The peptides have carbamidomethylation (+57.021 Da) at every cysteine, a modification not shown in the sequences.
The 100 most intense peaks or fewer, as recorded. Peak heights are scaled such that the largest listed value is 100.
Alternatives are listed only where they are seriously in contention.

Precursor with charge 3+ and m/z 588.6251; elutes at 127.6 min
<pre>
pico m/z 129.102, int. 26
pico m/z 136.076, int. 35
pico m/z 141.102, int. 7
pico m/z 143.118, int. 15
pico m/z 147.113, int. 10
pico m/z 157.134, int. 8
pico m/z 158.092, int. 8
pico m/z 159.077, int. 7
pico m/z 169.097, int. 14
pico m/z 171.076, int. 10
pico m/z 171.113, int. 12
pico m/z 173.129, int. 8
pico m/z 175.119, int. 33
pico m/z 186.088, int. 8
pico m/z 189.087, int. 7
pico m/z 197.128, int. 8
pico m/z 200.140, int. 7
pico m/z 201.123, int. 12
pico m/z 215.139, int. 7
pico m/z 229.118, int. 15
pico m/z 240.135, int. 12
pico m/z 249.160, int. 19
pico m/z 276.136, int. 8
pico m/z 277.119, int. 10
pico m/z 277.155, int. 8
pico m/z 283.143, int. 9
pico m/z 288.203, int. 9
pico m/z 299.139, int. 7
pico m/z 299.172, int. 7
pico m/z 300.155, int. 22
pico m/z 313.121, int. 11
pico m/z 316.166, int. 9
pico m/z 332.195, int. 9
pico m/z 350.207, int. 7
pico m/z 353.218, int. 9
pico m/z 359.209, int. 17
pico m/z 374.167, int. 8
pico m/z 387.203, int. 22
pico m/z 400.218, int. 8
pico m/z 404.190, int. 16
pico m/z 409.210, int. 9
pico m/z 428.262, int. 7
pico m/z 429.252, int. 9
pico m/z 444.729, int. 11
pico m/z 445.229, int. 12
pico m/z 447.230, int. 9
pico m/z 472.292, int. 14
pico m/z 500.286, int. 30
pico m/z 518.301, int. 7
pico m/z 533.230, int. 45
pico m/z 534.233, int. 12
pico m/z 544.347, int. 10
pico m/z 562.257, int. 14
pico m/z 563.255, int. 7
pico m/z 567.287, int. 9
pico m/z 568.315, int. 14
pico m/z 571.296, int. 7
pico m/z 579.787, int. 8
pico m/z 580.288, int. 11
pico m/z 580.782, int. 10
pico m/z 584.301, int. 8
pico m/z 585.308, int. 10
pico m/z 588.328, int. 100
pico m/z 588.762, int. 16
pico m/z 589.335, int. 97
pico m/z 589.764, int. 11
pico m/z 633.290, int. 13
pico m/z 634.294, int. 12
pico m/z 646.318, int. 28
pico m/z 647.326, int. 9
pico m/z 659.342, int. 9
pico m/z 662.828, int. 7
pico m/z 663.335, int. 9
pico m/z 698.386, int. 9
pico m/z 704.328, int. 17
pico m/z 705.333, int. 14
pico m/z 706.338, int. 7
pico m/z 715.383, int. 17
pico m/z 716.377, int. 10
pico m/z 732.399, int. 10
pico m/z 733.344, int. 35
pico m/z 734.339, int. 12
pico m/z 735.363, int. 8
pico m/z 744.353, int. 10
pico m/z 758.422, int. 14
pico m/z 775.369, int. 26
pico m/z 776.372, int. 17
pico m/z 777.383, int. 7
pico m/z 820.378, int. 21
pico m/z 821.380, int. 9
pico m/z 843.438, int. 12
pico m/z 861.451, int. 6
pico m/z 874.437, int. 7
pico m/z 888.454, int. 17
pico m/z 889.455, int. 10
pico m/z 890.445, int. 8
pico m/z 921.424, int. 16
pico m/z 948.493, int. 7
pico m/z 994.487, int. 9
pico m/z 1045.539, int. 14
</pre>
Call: KLYYFQTSSIENDR [99%]
Mods: none | Formula: C79H118N20O26 | Theoretical neutral mass: 1762.8526 Da | Intensity explained: 22% | Neutral mass: 1762.853 Da
Peak labels:
m/z 533.23: y4
m/z 136.08: imm Y
m/z 733.34: y6
m/z 175.12: y1
m/z 646.32: y5
m/z 820.38: y7
m/z 715.38: b5
m/z 921.42: y8
m/z 404.19: y3
m/z 568.32: b4
m/z 843.44: b6
m/z 534.23: y4 isotope
m/z 821.38: y7 isotope
m/z 647.33: y5 isotope
m/z 158.09: y1-NH3

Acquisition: Sample conditions: organism: Synechococcus; treatment: cyanophage infection. Digestion enzyme: trypsin. The instrument was Q Exactive, and the fragmentation method was HCD.